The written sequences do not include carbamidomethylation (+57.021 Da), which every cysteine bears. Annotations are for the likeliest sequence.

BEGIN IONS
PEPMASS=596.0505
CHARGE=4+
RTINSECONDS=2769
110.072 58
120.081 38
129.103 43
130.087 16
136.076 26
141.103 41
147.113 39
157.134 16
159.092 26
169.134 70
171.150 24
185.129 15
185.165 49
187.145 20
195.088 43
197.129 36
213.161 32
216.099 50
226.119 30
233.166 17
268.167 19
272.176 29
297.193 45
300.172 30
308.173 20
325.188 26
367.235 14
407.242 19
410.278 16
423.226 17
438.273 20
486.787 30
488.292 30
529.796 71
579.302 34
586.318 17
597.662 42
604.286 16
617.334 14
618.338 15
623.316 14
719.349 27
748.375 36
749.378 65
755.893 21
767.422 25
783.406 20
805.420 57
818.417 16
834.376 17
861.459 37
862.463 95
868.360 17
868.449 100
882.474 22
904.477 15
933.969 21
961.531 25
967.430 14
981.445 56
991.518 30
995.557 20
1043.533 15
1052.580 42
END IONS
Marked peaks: y1 = 147.113 | y8 = 904.477 | y13(2+) = 755.893 | y15(2+) = 868.449 | y15(3+) = 579.302 | y16(2+) = 933.969 | b2 = 300.172 | y1-18 = 129.103 | y1-17 = 130.087 | a2 = 272.176 | imm Y = 136.076 | imm W = 159.092
Match: IWTNMPQDSYKIVENADKTK (strong)
Mods: none
Molecular formula: C105H165N27O34S
Calculated mass: 2380.1733 Da
Mass error: -0.2 ppm
Neutral mass: 2380.173 Da

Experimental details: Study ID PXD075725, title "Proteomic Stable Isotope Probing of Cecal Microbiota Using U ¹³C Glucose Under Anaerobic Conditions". Proteomic stable isotope probing was used to identify active members of mouse cecal microbiota that assimilate carbon from glucose. Cecal microbiota were incubated anaerobically in deoxygenated M9 medium with 100% U-13C glucose, and proteins were analysed by metaproteomics to measure 13C incorporation. Experimental condition: organism: mouse cecal microbiota; treatment: 100% U-13C glucose labelling; medium: deoxygenated M9 medium with 0.3 g/L sodium thioglycolate; setting: anaerobic incubation. The protease used was trypsin. Instrument: Orbitrap Fusion Lumos (fragmentation by HCD).